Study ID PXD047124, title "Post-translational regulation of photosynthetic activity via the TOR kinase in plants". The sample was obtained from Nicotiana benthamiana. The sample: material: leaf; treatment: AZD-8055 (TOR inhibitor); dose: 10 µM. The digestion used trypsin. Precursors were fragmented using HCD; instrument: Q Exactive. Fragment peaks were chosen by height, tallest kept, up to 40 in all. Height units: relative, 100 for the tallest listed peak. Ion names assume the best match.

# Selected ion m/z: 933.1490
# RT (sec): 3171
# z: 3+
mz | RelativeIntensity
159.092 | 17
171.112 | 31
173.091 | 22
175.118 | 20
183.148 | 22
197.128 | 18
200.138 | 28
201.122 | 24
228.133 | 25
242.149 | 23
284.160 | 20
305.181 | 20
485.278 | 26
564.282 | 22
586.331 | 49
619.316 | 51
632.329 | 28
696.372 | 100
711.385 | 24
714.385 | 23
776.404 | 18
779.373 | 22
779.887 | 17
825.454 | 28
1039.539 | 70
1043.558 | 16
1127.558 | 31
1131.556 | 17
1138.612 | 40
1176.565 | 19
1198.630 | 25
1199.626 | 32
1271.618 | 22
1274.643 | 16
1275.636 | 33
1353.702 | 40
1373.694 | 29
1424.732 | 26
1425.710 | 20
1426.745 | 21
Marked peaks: 696.37 y6, 1039.54 y9, 1353.70 y12, 1138.61 y10, 171.11 b2, 1127.56 b12, 1373.69 b14, 825.45 b9, 200.14 internal QV-CO, 1424.73 y13, 228.13 internal QV, 201.12 internal VT, 564.28 b12^2, 305.18 y3
Shortlist:
  GLRGDAGVVAC(+57.02)AFVASQVTELPFFASK | probable
PTMs: carbamidomethylation on C11
Chemical formula: C126H197N33O37S
Monoisotopic mass: 2796.4269 Da
Mass error: -0.6 ppm
Order not fixed by the main ion series: G1-L2, R3-V9, A10-A12, F13-V14, S16-Q17, T19-L21, P22-F24, A25-K27